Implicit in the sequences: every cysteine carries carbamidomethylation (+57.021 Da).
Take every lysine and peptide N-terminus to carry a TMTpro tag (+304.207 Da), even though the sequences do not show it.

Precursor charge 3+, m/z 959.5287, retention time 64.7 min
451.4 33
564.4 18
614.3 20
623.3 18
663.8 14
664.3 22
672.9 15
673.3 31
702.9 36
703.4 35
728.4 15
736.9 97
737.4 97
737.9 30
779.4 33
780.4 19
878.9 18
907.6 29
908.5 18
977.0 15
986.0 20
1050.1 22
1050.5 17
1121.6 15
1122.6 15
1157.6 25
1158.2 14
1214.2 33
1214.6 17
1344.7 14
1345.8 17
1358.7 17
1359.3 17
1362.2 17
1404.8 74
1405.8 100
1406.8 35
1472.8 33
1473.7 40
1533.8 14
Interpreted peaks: [(451.4, "y(1)"), (564.4, "y(2)"), (779.4, "y(4)"), (907.6, "y(5)"), (1121.6, "y(7)"), (1404.8, "y(10)"), (702.9, "y(10) 2+"), (1122.6, "y(18) 2+"), (623.3, "b(9) 2+"), (1344.7, "b(10)"), (673.3, "b(10) 2+"), (1472.8, "b(11)"), (736.9, "b(11) 2+"), (878.9, "b(14) 2+"), (663.8, "b(10)-H2O 2+"), (977.0, "b(16)-NH3 2+ or b(16)-H2O 2+"), (780.4, "y(4) isotope"), (908.5, "y(5) isotope")]
Interpretation: SLQTSEHGTVQPGETIQSQIK, probability 0.90
Molecular formula: C111[13C]14H208N30[15N]4O42; Explained intensity: 45%; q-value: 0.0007; Peptide ends: one end was not made by the enzyme; Order not shown by the fragments: S1-Q3, T4-T9, P12-E14, T15-I16, S18-Q19

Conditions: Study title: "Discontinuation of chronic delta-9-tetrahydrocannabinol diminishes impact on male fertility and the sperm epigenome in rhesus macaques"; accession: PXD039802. Taxonomy: Macaca mulatta. Recorded for this sample: run type: fraction series; material: seminal fluid; mixed conditions: pre-THC, moderate THC, heavy THC and post-discontinuation samples plus pooled reference. Protein cleavage by trypsin. Data acquired on Orbitrap Fusion. Fragment tolerance: 0.5 m/z.